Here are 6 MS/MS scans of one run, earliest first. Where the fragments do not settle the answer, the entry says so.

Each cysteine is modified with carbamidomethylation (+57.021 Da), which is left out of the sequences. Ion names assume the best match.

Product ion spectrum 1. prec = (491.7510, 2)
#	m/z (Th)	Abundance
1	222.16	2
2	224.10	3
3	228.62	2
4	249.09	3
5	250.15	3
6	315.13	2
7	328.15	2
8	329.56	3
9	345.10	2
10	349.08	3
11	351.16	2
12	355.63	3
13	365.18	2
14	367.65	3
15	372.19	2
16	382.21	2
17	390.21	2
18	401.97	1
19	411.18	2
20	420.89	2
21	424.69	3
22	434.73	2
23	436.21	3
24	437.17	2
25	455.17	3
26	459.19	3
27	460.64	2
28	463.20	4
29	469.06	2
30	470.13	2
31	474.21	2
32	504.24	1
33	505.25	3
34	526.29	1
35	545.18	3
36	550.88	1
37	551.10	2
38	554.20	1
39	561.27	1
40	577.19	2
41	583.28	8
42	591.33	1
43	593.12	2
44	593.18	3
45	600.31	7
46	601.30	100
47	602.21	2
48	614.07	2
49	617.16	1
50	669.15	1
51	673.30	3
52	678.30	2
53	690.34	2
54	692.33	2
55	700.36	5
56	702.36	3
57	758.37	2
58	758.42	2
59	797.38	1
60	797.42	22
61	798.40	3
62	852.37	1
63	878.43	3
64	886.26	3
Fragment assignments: 504.24 = y4+ | 601.30 = y5+ +P | 700.36 = y6+ +V | 797.42 = y7+ +P | 434.73 = y8++ +A | 382.21 = b4+ | 372.19 = y3-NH3+ | 365.18 = b4-NH3+
Rank 1: NAPVPN[+0.9840]NQK (prob. 80%); or NAPVPNNQ[+0.9840]K (prob. 10%); or NAPVPNN[+0.9840]QK (prob. 5%)
The fragments leave the site open.

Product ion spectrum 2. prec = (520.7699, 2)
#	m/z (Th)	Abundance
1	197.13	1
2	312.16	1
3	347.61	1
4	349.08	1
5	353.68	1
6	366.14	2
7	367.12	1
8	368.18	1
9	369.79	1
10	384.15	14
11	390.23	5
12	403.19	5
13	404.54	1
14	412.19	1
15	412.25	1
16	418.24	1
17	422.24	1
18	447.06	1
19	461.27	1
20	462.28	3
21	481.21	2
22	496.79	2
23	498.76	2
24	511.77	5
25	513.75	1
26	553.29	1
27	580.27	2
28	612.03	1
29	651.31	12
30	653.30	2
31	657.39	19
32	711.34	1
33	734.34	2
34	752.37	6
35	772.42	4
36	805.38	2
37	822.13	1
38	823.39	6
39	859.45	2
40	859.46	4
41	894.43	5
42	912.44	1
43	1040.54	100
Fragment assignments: 390.23 = y4+ | 461.27 = y5+ +A | 657.39 = y7+ +PV | 772.42 = y8+ +D | 384.15 = b4+ | 481.21 = b5+ +P | 580.27 = b6+ +V | 651.31 = b7+ +A | 752.37 = b8+ +T | 823.39 = b9+ +A | 894.43 = b10+ +A | 366.14 = b4-H2O+ | 367.12 = b4-NH3+ | 734.34 = b8-H2O+ | 805.38 = b9-H2O+ | 511.77 = precursor-H2O++ | 1040.54 = precursor+
Rank 1: QAS[-18.0106]DPVATAAK (prob. 45%); or something else (prob. 55%)

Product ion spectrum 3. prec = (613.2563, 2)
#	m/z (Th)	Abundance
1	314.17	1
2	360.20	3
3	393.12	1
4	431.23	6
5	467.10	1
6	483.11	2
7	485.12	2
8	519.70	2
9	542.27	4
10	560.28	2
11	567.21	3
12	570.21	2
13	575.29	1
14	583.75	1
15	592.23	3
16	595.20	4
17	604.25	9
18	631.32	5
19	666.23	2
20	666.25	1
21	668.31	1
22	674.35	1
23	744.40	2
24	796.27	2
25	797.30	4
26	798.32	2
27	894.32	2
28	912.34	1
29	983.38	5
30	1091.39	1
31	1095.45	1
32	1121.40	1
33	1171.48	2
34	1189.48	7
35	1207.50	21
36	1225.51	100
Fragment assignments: 360.20 = y4+ | 431.23 = y5+ +A | 560.28 = y6+ +E | 631.32 = y7+ +A | 744.40 = y8+ +L | 912.34 = y9+ +D[+52.9115] | 983.38 = y10+ +A | 314.17 = b3+ +LEA | 595.20 = b5+ +D[+52.9115]L | 666.23 = b6+ +A | 542.27 = y6-H2O+ | 894.32 = y9-H2O+ | 604.25 = precursor-H2O++ | 1225.51 = precursor+
Rank 1: LEADLAEAGAGR and an iron(III) ion in place of three protons (+52.911 Da), position not fixed by the fragments (prob. 90%)

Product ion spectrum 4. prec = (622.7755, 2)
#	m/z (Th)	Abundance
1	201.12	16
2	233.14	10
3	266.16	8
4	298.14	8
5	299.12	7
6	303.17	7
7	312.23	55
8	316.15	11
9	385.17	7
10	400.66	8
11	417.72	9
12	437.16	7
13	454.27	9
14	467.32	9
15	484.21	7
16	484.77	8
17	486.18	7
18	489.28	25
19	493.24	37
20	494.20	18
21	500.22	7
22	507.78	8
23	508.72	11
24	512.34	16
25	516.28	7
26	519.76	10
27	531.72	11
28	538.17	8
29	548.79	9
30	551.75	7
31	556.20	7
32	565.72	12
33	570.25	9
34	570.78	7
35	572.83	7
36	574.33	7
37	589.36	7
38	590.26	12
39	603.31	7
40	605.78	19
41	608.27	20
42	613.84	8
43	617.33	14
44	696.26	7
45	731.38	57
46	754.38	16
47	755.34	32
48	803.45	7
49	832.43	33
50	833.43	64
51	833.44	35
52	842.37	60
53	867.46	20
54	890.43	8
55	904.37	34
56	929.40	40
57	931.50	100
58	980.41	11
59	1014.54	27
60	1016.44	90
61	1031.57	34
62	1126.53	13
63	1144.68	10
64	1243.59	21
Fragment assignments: 493.24 = y5+ | 608.27 = y6+ +N[+0.9840] | 755.34 = y7+ +F | 842.37 = y8+ +S | 929.40 = y9+ +S | 1016.44 = y10+ +S | 508.72 = y10++ | 316.15 = b3+ +DIS | 590.26 = y6-H2O+ | 298.14 = b3-H2O+ | 385.17 = b4-H2O+ | 201.12 = a2+
Rank 1: DISSSFN[+0.9840]SMGAK (prob. 99%)
Backbone bonds with an ion: 6 of 11

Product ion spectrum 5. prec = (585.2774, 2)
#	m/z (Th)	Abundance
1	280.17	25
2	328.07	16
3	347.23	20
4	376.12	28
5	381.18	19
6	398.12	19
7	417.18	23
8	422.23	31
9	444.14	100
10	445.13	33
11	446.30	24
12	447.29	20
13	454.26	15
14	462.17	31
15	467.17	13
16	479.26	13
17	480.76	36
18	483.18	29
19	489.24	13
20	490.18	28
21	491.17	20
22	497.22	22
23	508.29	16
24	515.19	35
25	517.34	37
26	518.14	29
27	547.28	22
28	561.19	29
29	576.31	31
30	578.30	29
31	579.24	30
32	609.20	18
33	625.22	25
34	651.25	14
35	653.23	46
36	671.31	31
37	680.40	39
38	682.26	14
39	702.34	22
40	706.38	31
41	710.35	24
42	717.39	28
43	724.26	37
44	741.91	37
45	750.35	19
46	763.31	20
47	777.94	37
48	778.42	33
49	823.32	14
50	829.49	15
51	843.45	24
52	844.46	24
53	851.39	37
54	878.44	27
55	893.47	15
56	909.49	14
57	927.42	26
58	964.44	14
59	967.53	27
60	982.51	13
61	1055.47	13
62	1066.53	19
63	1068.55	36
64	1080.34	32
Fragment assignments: 347.23 = y3+ +SLK | 446.30 = y4+ +V | 517.34 = y5+ +A | 680.40 = y6+ +Y | 843.45 = y7+ +Y | 422.23 = y7++ | 653.23 = b6+ | 724.26 = b7+ +A | 823.32 = b8+ +V | 844.46 = y7+ isotope
Rank 1: N[-17.0265]GGDYYAVSLK (prob. 40%); or something else (prob. 60%)

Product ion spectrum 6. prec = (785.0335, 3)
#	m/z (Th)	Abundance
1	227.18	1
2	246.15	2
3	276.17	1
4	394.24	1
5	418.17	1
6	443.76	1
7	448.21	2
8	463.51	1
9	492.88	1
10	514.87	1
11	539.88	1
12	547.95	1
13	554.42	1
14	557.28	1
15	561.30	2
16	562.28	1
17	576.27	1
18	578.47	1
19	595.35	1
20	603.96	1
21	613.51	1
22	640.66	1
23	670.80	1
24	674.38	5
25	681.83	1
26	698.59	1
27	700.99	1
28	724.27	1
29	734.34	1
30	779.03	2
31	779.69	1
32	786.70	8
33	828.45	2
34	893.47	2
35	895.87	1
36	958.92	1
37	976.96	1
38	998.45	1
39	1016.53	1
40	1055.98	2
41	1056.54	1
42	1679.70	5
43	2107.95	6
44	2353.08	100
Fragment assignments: 246.15 = y2+ +AR | 448.21 = y4+ +SD | 561.30 = y5+ +I | 674.38 = y6+ +L | 394.24 = y7++ +I | 1016.53 = y9+ +DN | 1679.70 = b16+ | 2107.95 = b20+ | 779.03 = precursor-H2O+++ | 2353.08 = precursor+
Rank 1: DSDVSNSLPDGVLDNILISDAR plus a calcium ion in place of two protons (+37.947 Da), site not determined (prob. 40%); or something else (prob. 60%)

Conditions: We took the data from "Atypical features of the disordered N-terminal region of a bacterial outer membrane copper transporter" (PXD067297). This sample is of Caulobacter vibrioides NA1000 origin. Experimental condition: strain: NA1000; medium: PYE. The proteins underwent trypsin digestion. The data come from timsTOF Pro.